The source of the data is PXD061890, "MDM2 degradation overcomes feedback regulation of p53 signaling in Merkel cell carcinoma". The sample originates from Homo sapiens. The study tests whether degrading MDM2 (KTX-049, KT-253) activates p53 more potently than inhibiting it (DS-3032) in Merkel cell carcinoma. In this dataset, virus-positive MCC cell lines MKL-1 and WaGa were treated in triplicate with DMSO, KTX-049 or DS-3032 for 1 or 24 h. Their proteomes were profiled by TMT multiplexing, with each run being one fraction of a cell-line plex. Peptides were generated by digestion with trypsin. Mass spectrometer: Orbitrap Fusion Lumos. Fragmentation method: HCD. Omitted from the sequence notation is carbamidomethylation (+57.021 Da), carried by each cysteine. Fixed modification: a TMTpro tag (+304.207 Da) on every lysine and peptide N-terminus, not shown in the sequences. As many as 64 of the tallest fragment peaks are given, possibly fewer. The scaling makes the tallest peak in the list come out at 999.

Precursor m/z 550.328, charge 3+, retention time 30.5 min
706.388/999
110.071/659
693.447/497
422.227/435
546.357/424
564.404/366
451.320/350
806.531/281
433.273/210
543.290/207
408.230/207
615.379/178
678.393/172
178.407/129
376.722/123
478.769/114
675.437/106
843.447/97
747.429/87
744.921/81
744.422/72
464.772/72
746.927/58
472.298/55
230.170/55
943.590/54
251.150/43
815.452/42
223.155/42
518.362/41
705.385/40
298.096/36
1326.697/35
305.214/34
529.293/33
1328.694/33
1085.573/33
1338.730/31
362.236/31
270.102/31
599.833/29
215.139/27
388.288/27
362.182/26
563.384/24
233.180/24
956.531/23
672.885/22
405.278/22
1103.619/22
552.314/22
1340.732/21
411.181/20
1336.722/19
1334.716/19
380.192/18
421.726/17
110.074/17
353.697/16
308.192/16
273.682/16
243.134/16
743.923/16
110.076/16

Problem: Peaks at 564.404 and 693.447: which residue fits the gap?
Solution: It works out to 129.043, which fits glutamate (E) (residue mass 129.043).

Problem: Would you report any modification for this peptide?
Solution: No reportable modification.

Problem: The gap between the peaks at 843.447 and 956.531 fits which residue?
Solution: The gap equals 113.084 and corresponds to leucine or isoleucine (L/I), which has a residue mass of 113.084.

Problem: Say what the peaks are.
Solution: imm H (110.071), int. LE-CO (215.139), int. HL-CO (223.155), int. LE (243.134), int. HL (251.150), int. CH-CO (270.102), int. CH (298.096), whole tag (305.214), int. HLE-H2O (362.182), b1 (362.236), int. HLE (380.192), a2 (405.278), int. LCH (411.181), b5²⁺ (422.227), b2 (433.273), y1 (451.320), y5²⁺ (472.298), b6²⁺ (478.769), a3 (518.362), b7²⁺ (543.290), b3 (546.357), y6²⁺ (552.314), y2 (564.404), b8²⁺ (599.833), y3-H2O (675.437), a4 (678.393), y3 (693.447), b4 (706.388), y4 (806.531), a5 (815.452), b5 (843.447), y5 (943.590), b6 (956.531), b7 (1085.573), y6 (1103.619)

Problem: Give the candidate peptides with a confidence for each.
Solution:
1. GALCHLELK, probability 99%

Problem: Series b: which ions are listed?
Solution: b1, b2, b3, b4, b5, b6, b7 and b8.

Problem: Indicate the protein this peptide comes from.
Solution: Tetratricopeptide repeat protein 4 (TTC4, O95801), residues 157 to 165.

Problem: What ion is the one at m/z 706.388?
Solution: Ion b4 is the peak at m/z 706.388: the first 4 residues (GALC), charge 1+.

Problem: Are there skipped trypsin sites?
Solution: No site was missed.